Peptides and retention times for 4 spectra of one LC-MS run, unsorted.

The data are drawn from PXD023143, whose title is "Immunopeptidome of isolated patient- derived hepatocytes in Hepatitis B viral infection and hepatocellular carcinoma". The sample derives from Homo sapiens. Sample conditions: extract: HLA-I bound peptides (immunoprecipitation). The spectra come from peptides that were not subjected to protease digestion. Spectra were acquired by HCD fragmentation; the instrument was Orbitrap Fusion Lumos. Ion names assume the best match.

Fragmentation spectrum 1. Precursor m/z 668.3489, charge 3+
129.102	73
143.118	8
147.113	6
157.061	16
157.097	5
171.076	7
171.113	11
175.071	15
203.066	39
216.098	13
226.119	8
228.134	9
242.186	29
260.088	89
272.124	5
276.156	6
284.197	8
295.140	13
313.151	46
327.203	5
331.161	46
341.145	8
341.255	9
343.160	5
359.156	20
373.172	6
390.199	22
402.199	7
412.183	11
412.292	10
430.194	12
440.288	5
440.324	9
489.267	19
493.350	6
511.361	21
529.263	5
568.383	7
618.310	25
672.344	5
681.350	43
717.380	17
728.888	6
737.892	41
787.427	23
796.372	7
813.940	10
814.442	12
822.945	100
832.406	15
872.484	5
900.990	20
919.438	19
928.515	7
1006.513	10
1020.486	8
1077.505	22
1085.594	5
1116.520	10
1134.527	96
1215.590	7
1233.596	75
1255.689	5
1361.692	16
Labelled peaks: 147.113: y1 +K | 276.156: y2 +E | 390.199: y3 +N | 489.267: y4 +V | 618.310: y5 +E | 717.380: y6 +V | 832.406: y7 +D | 919.438: y8 +S | 1020.486: y9 +T | 1077.505: y10 +G | 1134.527: y11 +G | 1233.596: y12 +V | 1361.692: y13 +K | 681.350: y13(2+) | 737.892: y14(2+) +L | 787.427: y15(2+) +V | 822.945: y16(2+) +A | 872.484: y17(2+) +V | 900.990: y18(2+) +G | 203.066: b2 +SD | 260.088: b3 +G | 359.156: b4 +V | 430.194: b5 +A | 529.263: b6 +V | 129.102: y1-18 | 373.172: y3-17 | 1116.520: y11-18 | 1215.590: y12-18 | 672.344: y13-18(2+) | 728.888: y14-18(2+) | 813.940: y16-18(2+) | 341.145: b4-18 | 412.183: b5-18 | 175.071: a2 | 331.161: a4 | 402.199: a5 | 143.118: internal VA-28 | 157.097: internal GV | 171.113: internal VA | 216.098: internal GGT | 228.134: internal GVA | 242.186: internal LK | 272.124: internal DGV | 284.197: internal AVL | 327.203: internal GVAV | 341.255: internal VLK | 343.160: internal EVN | 412.292: internal AVLK | 440.324: internal VLKV | 814.442: y16-18(2+) iso1
First choice: SDGVAVLKVGGTSDVEVNEK
Probability correct: 0.99
Elution time: 52.1 minutes

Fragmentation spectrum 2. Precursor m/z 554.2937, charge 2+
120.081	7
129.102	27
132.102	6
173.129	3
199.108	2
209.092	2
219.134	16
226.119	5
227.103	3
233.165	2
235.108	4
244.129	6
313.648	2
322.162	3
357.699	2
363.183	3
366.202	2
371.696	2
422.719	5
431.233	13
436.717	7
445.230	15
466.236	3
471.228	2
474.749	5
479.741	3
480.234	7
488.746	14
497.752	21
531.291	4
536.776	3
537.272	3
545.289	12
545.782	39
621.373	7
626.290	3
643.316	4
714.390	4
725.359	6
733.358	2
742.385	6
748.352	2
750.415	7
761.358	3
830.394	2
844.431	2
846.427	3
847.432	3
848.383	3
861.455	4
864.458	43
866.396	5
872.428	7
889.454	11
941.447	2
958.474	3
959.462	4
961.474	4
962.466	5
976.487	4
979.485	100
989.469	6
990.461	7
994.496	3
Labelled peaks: 132.102: y1 +L | 219.134: y2 +S | 366.202: y3 +F | 621.373: y5 +RV | 750.415: y6 +E | 864.458: y7 +N | 979.485: y8 +D | 244.129: b2 +KD | 643.316: b5 +NER | 322.162: b5(2+) | 742.385: b6 +V | 371.696: b6(2+) | 889.454: b7 +F | 445.230: b7(2+) | 976.487: b8 +S | 488.746: b8(2+) | 847.432: y7-17 | 961.474: y8-18 | 962.466: y8-17 | 226.119: b2-18 | 227.103: b2-17 | 235.108: b4-18(2+) | 626.290: b5-17 | 313.648: b5-17(2+) | 725.359: b6-17 | 363.183: b6-17(2+) | 872.428: b7-17 | 436.717: b7-17(2+) | 958.474: b8-18 | 959.462: b8-17 | 479.741: b8-18(2+) | 480.234: b8-17(2+) | 714.390: a6 | 861.455: a7 | 545.289: prec-18(2+) | 545.782: prec-17(2+) | 120.081: immonium F
First choice: KDNERVFSL
Probability correct: 0.99
Elution time: 51.8 minutes

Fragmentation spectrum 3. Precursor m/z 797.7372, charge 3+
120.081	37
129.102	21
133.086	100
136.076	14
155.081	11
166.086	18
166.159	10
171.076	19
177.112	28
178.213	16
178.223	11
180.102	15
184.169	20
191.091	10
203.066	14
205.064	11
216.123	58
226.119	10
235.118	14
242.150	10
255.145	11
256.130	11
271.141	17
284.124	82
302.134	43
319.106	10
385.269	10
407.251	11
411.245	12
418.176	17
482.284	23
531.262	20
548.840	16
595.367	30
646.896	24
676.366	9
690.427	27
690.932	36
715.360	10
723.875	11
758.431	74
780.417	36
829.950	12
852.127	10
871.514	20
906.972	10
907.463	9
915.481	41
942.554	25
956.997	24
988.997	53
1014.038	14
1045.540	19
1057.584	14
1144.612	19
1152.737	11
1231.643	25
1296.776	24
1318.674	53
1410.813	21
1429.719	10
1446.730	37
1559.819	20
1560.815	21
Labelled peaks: 255.145: y2 +HV | 411.245: y3 +R | 482.284: y4 +A | 595.367: y5 +L | 758.431: y6 +Y | 871.514: y7 +I | 942.554: y8 +A | 1057.584: y9 +D | 1144.612: y10 +S | 1231.643: y11 +S | 1318.674: y12 +S | 1446.730: y13 +Q | 723.875: y13(2+) | 1559.819: y14 +L | 780.417: y14(2+) | 829.950: y15(2+) +V | 915.481: y17(2+) +GN | 988.997: y18(2+) +M[Oxidation] | 1045.540: y19(2+) +I | 203.066: b2 +DS | 302.134: b3 +V | 1429.719: y13-17 | 715.360: y13-17(2+) | 906.972: y17-17(2+) | 956.997: y18-64(2+) | 284.124: b3-18 | 205.064: internal M[Oxidation]G | 242.150: internal LQ | 271.141: internal GNV | 319.106: internal M[Oxidation]GN | 418.176: internal M[Oxidation]GNV | 136.076: immonium Y | 1560.815: y14 iso1
First choice: DSVIM[Oxidation]GNVLQSSSDAIYLARHV
Probability correct: 0.99
Elution time: 79.6 minutes

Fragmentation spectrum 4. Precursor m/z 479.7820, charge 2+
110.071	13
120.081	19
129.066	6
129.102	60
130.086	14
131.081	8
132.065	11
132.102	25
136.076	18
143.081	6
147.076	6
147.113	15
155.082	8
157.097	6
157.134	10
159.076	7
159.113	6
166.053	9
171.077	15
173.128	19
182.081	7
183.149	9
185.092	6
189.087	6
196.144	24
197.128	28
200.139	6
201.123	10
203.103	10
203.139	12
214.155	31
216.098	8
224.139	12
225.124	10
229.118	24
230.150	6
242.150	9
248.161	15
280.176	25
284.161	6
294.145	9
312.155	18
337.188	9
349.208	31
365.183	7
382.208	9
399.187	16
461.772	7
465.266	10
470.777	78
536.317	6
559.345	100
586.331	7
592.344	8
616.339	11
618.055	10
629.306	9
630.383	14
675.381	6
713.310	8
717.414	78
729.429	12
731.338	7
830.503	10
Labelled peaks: 147.113: y1 +K | 248.161: y2 +T | 349.208: y3 +T | 559.345: y5 +PI | 280.176: y5(2+) | 630.383: y6 +A | 717.414: y7 +S | 830.503: y8 +L | 242.150: b2 +QL | 129.102: y1-18 | 130.086: y1-17 | 230.150: y2-18 | 224.139: b2-18 | 225.124: b2-17 | 312.155: b3-17 | 382.208: b4-18 | 592.344: b6-18 | 214.155: a2 | 470.777: prec-18(2+) | 131.081: internal SA-28 | 159.076: internal SA | 173.128: internal LS-28 | 185.092: internal TT-18 | 201.123: internal LS | 203.103: internal TT
First choice: QLSAPITTK
Probability correct: 0.99
Elution time: 40.1 minutes